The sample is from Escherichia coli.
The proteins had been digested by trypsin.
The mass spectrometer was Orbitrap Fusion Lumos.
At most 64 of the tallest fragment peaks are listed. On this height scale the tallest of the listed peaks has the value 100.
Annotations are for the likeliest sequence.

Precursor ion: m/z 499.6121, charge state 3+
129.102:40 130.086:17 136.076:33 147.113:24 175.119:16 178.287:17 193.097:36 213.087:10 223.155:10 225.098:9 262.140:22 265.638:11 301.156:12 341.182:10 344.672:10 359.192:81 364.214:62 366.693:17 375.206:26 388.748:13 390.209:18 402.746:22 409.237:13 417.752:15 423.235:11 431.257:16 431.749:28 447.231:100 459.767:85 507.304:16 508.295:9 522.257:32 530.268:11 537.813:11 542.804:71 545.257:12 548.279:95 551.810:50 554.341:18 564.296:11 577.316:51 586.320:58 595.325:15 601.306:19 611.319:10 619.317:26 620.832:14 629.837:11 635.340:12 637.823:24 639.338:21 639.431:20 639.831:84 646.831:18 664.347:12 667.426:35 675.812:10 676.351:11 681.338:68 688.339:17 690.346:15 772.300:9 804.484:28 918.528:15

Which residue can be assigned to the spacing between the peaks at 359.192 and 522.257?
It works out to 163.065, which fits tyrosine (Y) (residue mass 163.063).

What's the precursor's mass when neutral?
In daltons, 1495.814, from (m/z − 1.00728) × 3.

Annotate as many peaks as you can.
[(147.113, "y1 +K"), (262.140, "y2 +D"), (359.192, "y3 +P"), (522.257, "y4 +Y"), (635.340, "y5 +L"), (564.296, "y9(2+)"), (507.304, "b4"), (375.206, "b6(2+) +QN"), (431.749, "b7(2+) +L"), (129.102, "y1-H2O"), (130.086, "y1-NH3"), (341.182, "y3-H2O"), (619.317, "y10-H2O(2+)"), (676.351, "y11-NH3(2+)"), (366.693, "b6-NH3(2+)"), (423.235, "b7-NH3(2+)"), (136.076, "imm Y")]

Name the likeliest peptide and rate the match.
KLQHQNLLYPDK
Assignment confidence: near certain